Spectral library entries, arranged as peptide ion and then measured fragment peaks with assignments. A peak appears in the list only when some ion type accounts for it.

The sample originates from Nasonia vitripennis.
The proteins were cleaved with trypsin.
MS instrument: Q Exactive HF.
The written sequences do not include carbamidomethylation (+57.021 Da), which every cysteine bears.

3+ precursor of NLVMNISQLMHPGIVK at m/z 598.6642
129.102 [17] = y1-H2O
130.086 [8] = y1-NH3
143.118 [7] = int GI-CO
147.112 [11] = y1
171.113 [4] = int GI
183.113 [19] = int IS-H2O
200.139 [100] = a2
201.123 [22] = int IS
203.121 [8] = int VM-CO
216.098 [4] = int SQ
228.134 [40] = b2
231.117 [7] = int VM
246.090 [27] = int MN
246.181 [7] = y2
268.165 [7] = int PGI
327.203 [23] = b3
345.158 [18] = int VMN
359.172 [6] = int MNI
513.339 [39] = y5
555.313 [7] = y10²⁺
650.401 [12] = y6
668.879 [7] = y12²⁺
734.398 [7] = y13²⁺
734.893 [10] = y13²⁺ 13C
781.444 [17] = y7
783.923 [8] = y14²⁺
894.523 [14] = y8
1005.554 [4] = y9-NH3
1022.584 [8] = y9
1109.613 [36] = y10
1222.693 [7] = y11
1336.736 [5] = y12
ID confidence: 0.99

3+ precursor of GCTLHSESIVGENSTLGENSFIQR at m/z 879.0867
187.070 [7] = int GE
202.082 [4] = int NS
301.113 [7] = int GEN
303.176 [12] = y2
416.261 [9] = y3
563.330 [8] = y4
569.247 [5] = b5
635.786 [4] = b12²⁺
650.362 [11] = y5
727.326 [3] = b14-H2O²⁺
736.331 [2] = b14²⁺
736.832 [3] = b14²⁺ 13C
764.401 [21] = y6
777.846 [3] = b15-H2O²⁺
785.319 [6] = b7
854.347 [7] = b8-H2O
876.408 [3] = y7-NH3
893.448 [13] = y7
932.451 [5] = y8-H2O
933.449 [8] = y8-NH3
950.466 [100] = y8
957.441 [5] = a9
967.424 [17] = b9-H2O
985.436 [23] = b9
1046.522 [4] = y9-NH3
1063.550 [33] = y9
1066.489 [9] = b10-H2O
1084.504 [33] = b10
1141.534 [8] = b11
1164.601 [17] = y10
1251.632 [11] = y11
1270.572 [14] = b12
1365.657 [5] = y12
1384.620 [6] = b13
1551.743 [5] = y14
1554.672 [4] = b15-H2O
ID confidence: 0.99